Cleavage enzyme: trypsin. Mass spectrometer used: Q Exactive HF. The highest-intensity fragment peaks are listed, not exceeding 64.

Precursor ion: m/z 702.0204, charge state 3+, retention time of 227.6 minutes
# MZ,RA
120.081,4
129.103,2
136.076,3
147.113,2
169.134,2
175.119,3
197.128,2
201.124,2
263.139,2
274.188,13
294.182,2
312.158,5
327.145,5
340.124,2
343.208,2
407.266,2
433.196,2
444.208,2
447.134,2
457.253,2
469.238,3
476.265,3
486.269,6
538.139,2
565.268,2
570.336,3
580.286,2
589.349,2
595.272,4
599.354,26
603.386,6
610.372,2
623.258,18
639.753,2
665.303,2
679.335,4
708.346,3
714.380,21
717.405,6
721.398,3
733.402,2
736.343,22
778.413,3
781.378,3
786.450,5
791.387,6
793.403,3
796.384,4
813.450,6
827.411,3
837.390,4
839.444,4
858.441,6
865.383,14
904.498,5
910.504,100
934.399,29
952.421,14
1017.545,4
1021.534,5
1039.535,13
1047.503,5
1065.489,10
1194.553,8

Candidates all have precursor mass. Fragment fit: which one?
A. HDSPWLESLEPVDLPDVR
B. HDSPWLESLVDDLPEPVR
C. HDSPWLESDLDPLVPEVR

A
For the b and y ions, the match counts are 15 for A, 10 for B and 9 for C.

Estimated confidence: firm, 99%
Annotated peaks: y8 910.504, b8-H2O 934.399, y5 599.354, b6 736.343, y6 714.380, b5 623.258, b7 865.383, b8 952.421, y9 1039.535, y2 274.188, b10 1194.553, y4 486.269, y7 813.450, int(PVD) 312.158, b9-H2O 1047.503, y9-H2O 1021.534, a7 837.390, a6 708.346, y1 175.119, y4-NH3 469.238, int(PV-CO) 169.134, b7++ 433.196, int(SL) 201.124, int(PV) 197.128, b3 340.124